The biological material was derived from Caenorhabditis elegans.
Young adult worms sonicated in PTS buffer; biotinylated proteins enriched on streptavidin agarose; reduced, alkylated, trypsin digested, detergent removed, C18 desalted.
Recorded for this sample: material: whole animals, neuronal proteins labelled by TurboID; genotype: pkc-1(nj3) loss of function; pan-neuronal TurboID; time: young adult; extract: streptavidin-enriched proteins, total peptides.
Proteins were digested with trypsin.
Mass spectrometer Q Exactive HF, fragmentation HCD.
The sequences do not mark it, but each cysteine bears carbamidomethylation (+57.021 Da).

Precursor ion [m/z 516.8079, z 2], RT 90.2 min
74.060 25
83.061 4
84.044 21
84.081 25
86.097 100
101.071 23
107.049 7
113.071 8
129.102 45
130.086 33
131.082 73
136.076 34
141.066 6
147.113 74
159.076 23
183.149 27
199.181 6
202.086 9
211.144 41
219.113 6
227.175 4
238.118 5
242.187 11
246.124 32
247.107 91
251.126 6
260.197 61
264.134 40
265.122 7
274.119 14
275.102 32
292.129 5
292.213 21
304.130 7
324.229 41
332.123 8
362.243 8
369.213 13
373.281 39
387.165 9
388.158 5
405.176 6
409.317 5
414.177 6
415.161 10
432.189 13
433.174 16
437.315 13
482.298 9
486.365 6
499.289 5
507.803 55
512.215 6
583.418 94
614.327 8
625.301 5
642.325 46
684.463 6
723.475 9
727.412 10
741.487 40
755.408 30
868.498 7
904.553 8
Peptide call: QYGTPIILK (prob. 0.99)
PTMs: none; Molecular formula: C49H81N11O13; Precursor error: -0.3 ppm; Taxon: Caenorhabditis elegans
Peak labels:
m/z 86.097: imm. L/I
m/z 583.418: y5
m/z 147.113: y1
m/z 131.082: internal GT-28
m/z 260.197: y2
m/z 507.803: precursor-18(2+)
m/z 642.325: b6-18
m/z 129.102: y1-18
m/z 211.144: internal PI
m/z 324.229: internal PII
m/z 741.487: y7
m/z 264.134: a2
m/z 373.281: y3
m/z 136.076: imm. Y
m/z 130.086: y1-17
m/z 275.102: b2-17
m/z 755.408: b7-18
m/z 183.149: internal PI-28
m/z 74.060: imm. T
m/z 84.081: imm. K-17
m/z 159.076: internal GT
m/z 101.071: a1
m/z 292.213: y5(2+)
m/z 84.044: imm. Q-17
m/z 433.174: b4-17
m/z 274.119: b2-18
m/z 432.189: b4-18
m/z 369.213: internal GTPI
m/z 437.315: internal PIIL
m/z 242.187: y2-18
m/z 723.475: y7-18
m/z 362.243: y7-18(2+)
m/z 332.123: b3-17
m/z 904.553: y8
m/z 868.498: b8-18
m/z 684.463: y6
m/z 486.365: y4
m/z 199.181: internal II-28
m/z 141.066: internal GT-18
m/z 292.129: b2
m/z 227.175: internal II